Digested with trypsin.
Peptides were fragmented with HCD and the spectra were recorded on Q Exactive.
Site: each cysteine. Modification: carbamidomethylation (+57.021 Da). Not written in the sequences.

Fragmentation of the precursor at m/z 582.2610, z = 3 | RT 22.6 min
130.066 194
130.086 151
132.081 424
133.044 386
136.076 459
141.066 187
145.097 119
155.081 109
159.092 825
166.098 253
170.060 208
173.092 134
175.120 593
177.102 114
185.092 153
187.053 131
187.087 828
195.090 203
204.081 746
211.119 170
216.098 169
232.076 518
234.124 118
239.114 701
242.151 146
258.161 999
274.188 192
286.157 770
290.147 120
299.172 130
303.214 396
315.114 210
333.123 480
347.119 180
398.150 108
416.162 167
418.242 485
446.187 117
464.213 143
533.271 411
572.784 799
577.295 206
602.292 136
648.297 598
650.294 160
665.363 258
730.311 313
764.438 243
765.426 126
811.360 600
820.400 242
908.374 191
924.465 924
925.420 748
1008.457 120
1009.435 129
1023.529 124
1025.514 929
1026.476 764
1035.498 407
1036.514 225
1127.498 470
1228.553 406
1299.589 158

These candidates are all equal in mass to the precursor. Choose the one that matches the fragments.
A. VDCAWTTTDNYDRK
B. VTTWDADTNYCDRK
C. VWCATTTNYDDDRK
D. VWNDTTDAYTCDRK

Final answer: C, VWCATTTNYDDDRK. Count of matched b and y ions: 4 for A, 2 for B, 12 for C and 4 for D.

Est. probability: 99%
Fragment ions: 130.09 is y1-NH3 | 133.04 is immonium C(cam) | 136.08 is immonium Y | 159.09 is immonium W | 258.16 is a2 | 286.16 is b2 | 303.21 is y2 | 315.11 is int(CAT-H2O) | 333.12 is int(CAT) | 418.24 is y3 | 446.19 is b3 | 533.27 is y4 | 648.30 is y5 | 650.29 is y11²⁺ | 730.31 is y12²⁺ | 811.36 is y6 | 908.37 is y7-NH3 | 1009.44 is y8-NH3 | 1127.50 is y9 | 1228.55 is y10 | 1299.59 is y11
Apparently also in the isolation window: HTCVTFLER, charge 2, m/z 581.79; its peaks: 175.12 is y1 | 239.11 is b2 | 665.36 is y5 | 764.44 is y6 | 924.47 is y7 | 1025.51 is y8